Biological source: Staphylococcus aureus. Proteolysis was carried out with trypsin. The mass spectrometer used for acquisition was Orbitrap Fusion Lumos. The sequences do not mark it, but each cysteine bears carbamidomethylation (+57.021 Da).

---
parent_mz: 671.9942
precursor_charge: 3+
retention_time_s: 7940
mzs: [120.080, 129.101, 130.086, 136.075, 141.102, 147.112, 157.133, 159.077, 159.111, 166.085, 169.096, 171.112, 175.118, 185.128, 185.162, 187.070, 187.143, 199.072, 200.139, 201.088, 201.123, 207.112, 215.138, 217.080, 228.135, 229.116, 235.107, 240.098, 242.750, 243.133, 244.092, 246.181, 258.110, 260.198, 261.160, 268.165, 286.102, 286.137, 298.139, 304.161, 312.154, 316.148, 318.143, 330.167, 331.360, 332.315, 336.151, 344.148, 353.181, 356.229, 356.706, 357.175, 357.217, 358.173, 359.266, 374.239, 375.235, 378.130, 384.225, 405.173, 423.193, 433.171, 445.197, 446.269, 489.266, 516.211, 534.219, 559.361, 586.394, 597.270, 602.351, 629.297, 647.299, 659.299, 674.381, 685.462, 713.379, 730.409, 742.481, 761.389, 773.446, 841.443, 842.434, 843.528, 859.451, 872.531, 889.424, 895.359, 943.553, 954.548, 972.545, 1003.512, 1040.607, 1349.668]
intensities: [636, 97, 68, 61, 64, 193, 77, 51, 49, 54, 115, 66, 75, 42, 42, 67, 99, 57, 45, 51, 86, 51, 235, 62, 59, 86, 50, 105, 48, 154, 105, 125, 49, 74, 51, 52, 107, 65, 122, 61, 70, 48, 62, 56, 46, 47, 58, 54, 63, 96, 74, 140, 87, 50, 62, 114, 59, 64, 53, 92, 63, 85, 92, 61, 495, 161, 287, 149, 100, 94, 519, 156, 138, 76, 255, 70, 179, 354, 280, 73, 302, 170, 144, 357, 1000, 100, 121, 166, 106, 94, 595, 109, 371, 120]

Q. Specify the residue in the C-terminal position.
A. Lysine, i.e. K.

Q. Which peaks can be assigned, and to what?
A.
m/z 147.112: y1 +K
m/z 246.181: y2 +V
m/z 374.239: y3 +Q
m/z 489.266: y4 +D
m/z 602.351: y5 +L
m/z 730.409: y6 +Q
m/z 859.451: y7 +E
m/z 1349.668: y11
m/z 217.080: b2 +ES
m/z 895.359: b8
m/z 129.101: y1-H2O
m/z 130.086: y1-NH3
m/z 356.229: y3-H2O
m/z 357.217: y3-NH3
m/z 713.379: y6-NH3
m/z 356.706: y6-H2O^2+
m/z 841.443: y7-H2O
m/z 199.072: b2-H2O
m/z 286.102: b3-H2O
m/z 433.171: b4-H2O
m/z 534.219: b5-H2O
m/z 647.299: b6-H2O
m/z 187.143: int. TL-CO
m/z 200.139: int. QV-CO
m/z 201.123: int. LD-CO
m/z 207.112: int. SF-CO
m/z 215.138: int. TL
m/z 228.135: int. QV
m/z 229.116: int. LD
m/z 235.107: int. SF
m/z 240.098: int. EQ-H2O
m/z 243.133: int. LE
m/z 244.092: int. DQ
m/z 258.110: int. EQ
m/z 261.160: int. FL
m/z 312.154: int. TLD-H2O
m/z 330.167: int. TLD
m/z 357.175: int. QLD
m/z 378.130: int. DDF
m/z 120.080: immonium F

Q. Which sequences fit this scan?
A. ESSFTLDDFLEQLDQVK [high]

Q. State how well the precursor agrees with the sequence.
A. We calculate m/z 671.9932, so the error is +1.4 ppm.

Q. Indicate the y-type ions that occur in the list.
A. y1, y2, y3, y4, y5, y6, y7 and y11.

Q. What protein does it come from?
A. Signal recognition particle protein (ffh, A0AA40JKP8), residues 326 to 342; it is shared, with other genes numbering 2.

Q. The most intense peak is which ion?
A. The peak at m/z 859.451 is assigned to y7, which represents the last 7 residues (EQLDQVK), charge 1+.